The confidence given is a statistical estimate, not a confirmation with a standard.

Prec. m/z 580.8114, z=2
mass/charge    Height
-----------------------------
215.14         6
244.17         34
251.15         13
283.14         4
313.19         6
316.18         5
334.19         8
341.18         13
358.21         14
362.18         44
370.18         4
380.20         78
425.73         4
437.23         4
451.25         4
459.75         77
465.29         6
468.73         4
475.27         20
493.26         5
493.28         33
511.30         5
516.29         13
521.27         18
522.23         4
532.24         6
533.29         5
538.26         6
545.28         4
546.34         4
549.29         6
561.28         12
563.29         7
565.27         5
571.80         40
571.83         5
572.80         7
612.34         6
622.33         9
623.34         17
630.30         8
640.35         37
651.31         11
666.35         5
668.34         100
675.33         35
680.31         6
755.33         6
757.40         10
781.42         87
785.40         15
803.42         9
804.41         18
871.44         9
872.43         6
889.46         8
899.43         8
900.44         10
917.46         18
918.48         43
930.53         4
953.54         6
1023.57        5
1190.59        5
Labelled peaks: 244.17 [y_2+ +PK], 358.21 [y_3+ +N], 521.27 [y_4+ +Y], 668.34 [y_5+ +F], 781.42 [y_6+ +L], 918.48 [y_7+ +H], 459.75 [y_7++], 516.29 [y_8++ +L], 380.20 [b_3+ +ELH], 493.28 [b_4+ +L], 640.35 [b_5+ +F], 803.42 [b_6+ +Y], 917.46 [b_7+ +N], 341.18 [y_3-NH3+], 651.31 [y_5-NH3+], 362.18 [b_3-H2O+], 475.27 [b_4-H2O+], 622.33 [b_5-H2O+], 785.40 [b_6-H2O+], 215.14 [a_2+], 889.46 [a_7+], 571.80 [p-H2O++], 251.15 [int. LH], 511.30 [int. LHLF], 522.23 [int. FYNP], 561.28 [int. HLFY]
Peptide call: ELHLFYNPK
Reliability: fair
Could also be: EIHLFYNPK (speculative)
The I/L forms fit the peaks equally well.
Neutral mass: 1159.608 Da

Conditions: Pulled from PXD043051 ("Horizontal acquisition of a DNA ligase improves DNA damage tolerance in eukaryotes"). The biological material was derived from Adineta vaga. Sample conditions: material: whole animal soluble protein extract. The proteins had been digested by trypsin. Measured on timsTOF Pro.